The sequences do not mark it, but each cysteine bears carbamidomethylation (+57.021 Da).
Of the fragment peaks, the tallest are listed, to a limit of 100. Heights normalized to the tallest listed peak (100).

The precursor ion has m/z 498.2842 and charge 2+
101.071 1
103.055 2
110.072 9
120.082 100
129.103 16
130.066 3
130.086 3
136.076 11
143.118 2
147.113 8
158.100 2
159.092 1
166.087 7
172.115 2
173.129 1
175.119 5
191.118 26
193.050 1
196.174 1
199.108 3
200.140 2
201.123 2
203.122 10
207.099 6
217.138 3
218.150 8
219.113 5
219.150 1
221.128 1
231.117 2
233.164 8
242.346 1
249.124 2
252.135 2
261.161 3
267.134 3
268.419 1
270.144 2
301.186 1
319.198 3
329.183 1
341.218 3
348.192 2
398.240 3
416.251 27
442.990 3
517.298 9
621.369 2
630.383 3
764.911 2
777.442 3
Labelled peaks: 147.113 = y1, 218.150 = y2, 319.198 = y3, 416.251 = y4, 517.298 = y5, 630.383 = y6, 219.113 = b2, 129.103 = y1-H2O, 130.086 = y1-NH3, 200.140 = y2-H2O, 201.123 = y2-NH3, 301.186 = y3-H2O, 398.240 = y4-H2O, 191.118 = a2, 199.108 = internal-TP, 233.164 = internal-FI-CO, 252.135 = internal-PTA-H2O, 261.161 = internal-FI, 270.144 = internal-PTA, 120.082 = immonium F
Top hit: AFFITPTAK (99%)
Theoretical neutral mass: 994.5488 Da
Matched intensity: 70%
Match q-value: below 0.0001
Measured neutral mass: 994.554 Da
Order not shown by the fragments: A1-F2

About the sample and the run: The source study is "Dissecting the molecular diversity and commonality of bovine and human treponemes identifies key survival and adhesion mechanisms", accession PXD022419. Proteins were proteolysed with trypsin. The data come from Q Exactive.